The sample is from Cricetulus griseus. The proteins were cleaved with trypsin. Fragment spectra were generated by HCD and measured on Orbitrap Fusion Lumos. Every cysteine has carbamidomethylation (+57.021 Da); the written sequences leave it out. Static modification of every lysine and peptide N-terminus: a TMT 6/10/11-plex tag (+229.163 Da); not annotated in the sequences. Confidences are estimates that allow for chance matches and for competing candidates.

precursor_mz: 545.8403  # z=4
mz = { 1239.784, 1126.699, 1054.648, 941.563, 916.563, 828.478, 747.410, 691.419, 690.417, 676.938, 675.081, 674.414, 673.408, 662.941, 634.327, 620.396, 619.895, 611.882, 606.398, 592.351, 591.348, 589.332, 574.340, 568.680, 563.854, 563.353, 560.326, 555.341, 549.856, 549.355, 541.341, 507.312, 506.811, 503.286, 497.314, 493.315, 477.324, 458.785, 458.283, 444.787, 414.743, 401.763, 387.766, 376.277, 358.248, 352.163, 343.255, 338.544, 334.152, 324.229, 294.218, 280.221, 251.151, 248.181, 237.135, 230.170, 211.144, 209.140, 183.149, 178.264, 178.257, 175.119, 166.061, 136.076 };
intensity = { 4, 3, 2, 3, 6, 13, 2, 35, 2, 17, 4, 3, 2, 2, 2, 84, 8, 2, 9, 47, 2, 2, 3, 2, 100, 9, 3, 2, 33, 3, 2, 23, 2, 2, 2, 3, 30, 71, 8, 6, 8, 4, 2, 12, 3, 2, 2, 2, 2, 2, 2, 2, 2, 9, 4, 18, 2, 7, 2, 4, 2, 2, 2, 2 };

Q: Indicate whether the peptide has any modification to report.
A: No modifications to list.

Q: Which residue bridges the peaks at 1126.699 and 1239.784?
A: With a residue mass of 113.084, leucine or isoleucine (L/I) matches the gap of 113.085.

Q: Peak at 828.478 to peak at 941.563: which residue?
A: Delta = 113.085; match: leucine or isoleucine (L/I) (residue mass 113.084).

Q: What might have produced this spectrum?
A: KQSNPLLIHVDTK
Probability: 0.99

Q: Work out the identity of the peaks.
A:
internal PL-CO: 183.149
internal HV-CO: 209.140
internal PL: 211.144
tag ion: 230.170
internal HV: 237.135
internal IH: 251.151
b1^2+: 294.218
internal PLL: 324.229
internal HVD: 352.163
b2^2+: 358.248
y1: 376.277
b3^2+: 401.763
y5^2+: 414.743
b4^2+: 458.785
y2: 477.324
b9^3+: 497.314
b5^2+: 507.312
parent-H2O^4+: 541.341
b6-NH3^2+: 555.341
b6^2+: 563.854
b11^3+: 568.680
y3-H2O: 574.340
y3: 592.351
b7-NH3^2+: 611.882
b7^2+: 620.396
y4-H2O: 673.408
b8^2+: 676.938
y4: 691.419
y5: 828.478
b4: 916.563
y6: 941.563
y7: 1054.648
b6: 1126.699
b7: 1239.784

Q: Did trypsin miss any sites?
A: After K1; 1 in total.

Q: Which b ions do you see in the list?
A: b1, b2, b3, b4, b5, b6, b7, b8, b9 and b11.

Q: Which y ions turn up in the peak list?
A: y1, y2, y3, y4, y5, y6 and y7.